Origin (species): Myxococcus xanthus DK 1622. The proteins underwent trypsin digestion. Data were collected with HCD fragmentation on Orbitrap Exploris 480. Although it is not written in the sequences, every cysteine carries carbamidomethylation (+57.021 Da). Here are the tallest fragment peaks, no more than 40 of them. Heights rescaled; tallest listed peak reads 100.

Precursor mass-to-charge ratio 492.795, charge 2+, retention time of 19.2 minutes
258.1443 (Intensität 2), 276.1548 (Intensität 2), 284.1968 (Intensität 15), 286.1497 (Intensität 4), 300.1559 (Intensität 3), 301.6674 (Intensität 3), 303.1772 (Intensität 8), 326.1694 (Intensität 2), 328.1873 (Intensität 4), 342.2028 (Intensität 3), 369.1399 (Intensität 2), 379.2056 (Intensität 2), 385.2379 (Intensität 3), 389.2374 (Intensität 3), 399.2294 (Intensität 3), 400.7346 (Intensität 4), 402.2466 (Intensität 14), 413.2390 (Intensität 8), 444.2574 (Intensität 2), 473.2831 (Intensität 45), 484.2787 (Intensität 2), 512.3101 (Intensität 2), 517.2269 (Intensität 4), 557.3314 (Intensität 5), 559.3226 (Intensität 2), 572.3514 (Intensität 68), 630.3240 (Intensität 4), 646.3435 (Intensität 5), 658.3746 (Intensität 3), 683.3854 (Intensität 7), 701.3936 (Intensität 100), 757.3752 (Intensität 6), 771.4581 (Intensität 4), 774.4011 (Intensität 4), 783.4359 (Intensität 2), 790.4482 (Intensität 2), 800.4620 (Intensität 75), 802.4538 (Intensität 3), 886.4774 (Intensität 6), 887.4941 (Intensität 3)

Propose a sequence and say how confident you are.
ALVEVAVQR
Reliability: 99%
Alternative assignments: none in contention

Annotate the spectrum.
284.1968 [b3], 286.1497 [y2-NH3], 300.1559 [internal-EVA], 303.1772 [y2], 328.1873 [internal-VEV], 342.2028 [internal-LVE], 400.7346 [y7++], 402.2466 [y3], 413.2390 [b4], 473.2831 [y4], 484.2787 [p-NH3++], 512.3101 [b5], 572.3514 [y5], 683.3854 [y6-H2O], 701.3936 [y6], 783.4359 [y7-NH3], 800.4620 [y7]

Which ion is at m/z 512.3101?
The peak at m/z 512.3101 is the ion b5, which here means the first 5 residues (ALVEV), charge 1+.

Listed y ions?
y2, y3, y4, y5, y6 and y7.

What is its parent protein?
Protein phosphatase/cyclic nucleotide-binding domain protein (MXAN_4398, Q1D452), residues 84 to 92.